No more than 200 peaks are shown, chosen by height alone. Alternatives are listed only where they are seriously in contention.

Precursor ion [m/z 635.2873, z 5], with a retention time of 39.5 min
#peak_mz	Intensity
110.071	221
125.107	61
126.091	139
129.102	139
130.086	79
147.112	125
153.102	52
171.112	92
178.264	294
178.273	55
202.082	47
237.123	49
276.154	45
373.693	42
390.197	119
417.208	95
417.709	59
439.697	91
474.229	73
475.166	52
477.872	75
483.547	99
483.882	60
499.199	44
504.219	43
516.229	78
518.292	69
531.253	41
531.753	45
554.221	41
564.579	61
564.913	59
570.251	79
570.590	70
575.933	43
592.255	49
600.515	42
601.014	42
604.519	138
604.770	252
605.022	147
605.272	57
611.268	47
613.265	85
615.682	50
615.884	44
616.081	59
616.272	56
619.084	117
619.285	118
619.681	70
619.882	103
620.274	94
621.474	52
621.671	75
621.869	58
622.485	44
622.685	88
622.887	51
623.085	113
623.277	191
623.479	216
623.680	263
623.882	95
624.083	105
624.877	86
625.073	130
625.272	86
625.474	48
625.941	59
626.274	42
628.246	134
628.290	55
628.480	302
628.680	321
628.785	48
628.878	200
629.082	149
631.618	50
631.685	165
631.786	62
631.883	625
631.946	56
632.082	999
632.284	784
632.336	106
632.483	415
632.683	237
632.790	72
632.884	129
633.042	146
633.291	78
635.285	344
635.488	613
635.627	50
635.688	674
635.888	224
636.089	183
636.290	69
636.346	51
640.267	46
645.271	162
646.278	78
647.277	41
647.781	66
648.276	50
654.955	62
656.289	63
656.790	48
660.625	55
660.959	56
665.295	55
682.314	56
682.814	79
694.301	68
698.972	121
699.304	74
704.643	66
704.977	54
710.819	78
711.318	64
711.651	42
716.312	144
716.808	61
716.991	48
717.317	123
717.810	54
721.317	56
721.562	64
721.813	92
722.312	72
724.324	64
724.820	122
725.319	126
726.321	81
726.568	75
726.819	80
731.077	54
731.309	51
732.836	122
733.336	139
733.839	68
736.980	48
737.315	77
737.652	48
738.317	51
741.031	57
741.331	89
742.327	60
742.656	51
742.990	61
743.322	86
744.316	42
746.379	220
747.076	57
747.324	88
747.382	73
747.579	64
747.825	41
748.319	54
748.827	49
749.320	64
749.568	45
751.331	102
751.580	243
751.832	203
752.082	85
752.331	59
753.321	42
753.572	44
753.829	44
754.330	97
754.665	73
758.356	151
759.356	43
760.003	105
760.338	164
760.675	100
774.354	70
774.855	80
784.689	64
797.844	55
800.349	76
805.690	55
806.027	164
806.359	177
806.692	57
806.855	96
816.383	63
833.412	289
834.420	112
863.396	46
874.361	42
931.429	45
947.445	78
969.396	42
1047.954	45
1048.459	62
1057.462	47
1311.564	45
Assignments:
  147.112 y(1) +K
  276.154 y(2) +E
  390.197 y(3) +N
  518.292 y(4) +K
  632.336 y(5) +N
  746.379 y(6) +N
  373.693 y(6)++
  833.412 y(7) +S
  417.208 y(7)++
  947.445 y(8) +N
  474.229 y(8)++
  531.253 y(9)++ +N
  631.786 y(11)++ +SN
  682.314 y(12)++ +T
  732.836 y(13)++ +T
  931.429 y(16)++ +HLM[Oxidation]
  716.991 y(19)+++ +DTA
  760.003 y(20)+++ +E
  805.690 y(21)+++ +H
  171.112 b(1) +[Acetyl]-K
  516.229 b(4) +TED
  645.271 b(5) +E
  758.356 b(6) +I
  570.251 b(9)++ +HED
  1311.564 b(11) +TA
  656.289 b(11)++
  724.820 b(12)++ +H
  483.547 b(12)+++
  704.643 b(18)+++
  129.102 y(1)-H2O
  130.086 y(1)-NH3
  816.383 y(7)-NH3
  623.277 y(11)-NH3++
  724.324 y(13)-NH3++
  797.844 y(14)-NH3++
  499.199 b(4)-NH3
  628.246 b(5)-NH3
  741.331 b(6)-NH3
  439.697 b(7)-NH3++
  504.219 b(8)-NH3++
  647.781 b(11)-NH3++
  716.312 b(12)-NH3++
  1047.954 b(18)-NH3++
  622.485 precursor-CH4SO^5
  631.685 precursor-H2O^5
  631.883 precursor-NH3^5
  635.285 precursor^5
  475.166 int TEDE
  110.071 imm(H)
  417.709 y(7)++ isotope
  483.882 b(12)+++ isotope
  531.753 y(9)++ isotope
  622.685 precursor-CH4SO^5 isotope
  622.887 precursor-CH4SO^5 2nd isotope
  623.085 precursor-CH4SO^5 3rd isotope
  632.082 precursor-NH3^5 isotope
  632.284 precursor-NH3^5 2nd isotope
  632.483 precursor-NH3^5 3rd isotope
  635.488 precursor^5 isotope
  635.688 precursor^5 2nd isotope
  635.888 precursor^5 3rd isotope
  646.278 b(5) isotope
  647.277 b(5) 2nd isotope
  656.790 b(11)++ isotope
  682.814 y(12)++ isotope
  704.977 b(18)+++ isotope
  716.808 b(12)-NH3++ isotope
  725.319 b(12)++ isotope
  733.336 y(13)++ isotope
  733.839 y(13)++ 2nd isotope
  747.382 y(6) isotope
  759.356 b(6) isotope
  760.338 y(20)+++ isotope
  760.675 y(20)+++ 2nd isotope
  834.420 y(7) isotope
  1048.459 b(18)-NH3++ isotope
Best hit: [Acetyl]-KTEDEIHEDTAHLM[Oxidation]TTSNNNSNNKNEK, probability 90%
Elemental formula: C126H202N40O54S; Theoretical neutral mass: 3171.4011 Da; Precursor mass error: -0.3 ppm; Bonds covered: 21 of 26; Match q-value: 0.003; Protein match: Shugoshin (SGO1, Q08490); Position in protein: 449-475; Taxon: Saccharomyces cerevisiae; Precursor neutral mass: 3171.400 Da

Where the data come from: The sample originates from Saccharomyces cerevisiae. The sample: material: recombinant Sgo1 (350-590) with Ycg1 (6-932, delta 499-555)-Brn1 (384-529); treatment: BS3 crosslinking; extract: gel band, trypsin digest. Cleavage enzyme: trypsin. The mass spectrometer used for acquisition was Orbitrap Fusion Lumos.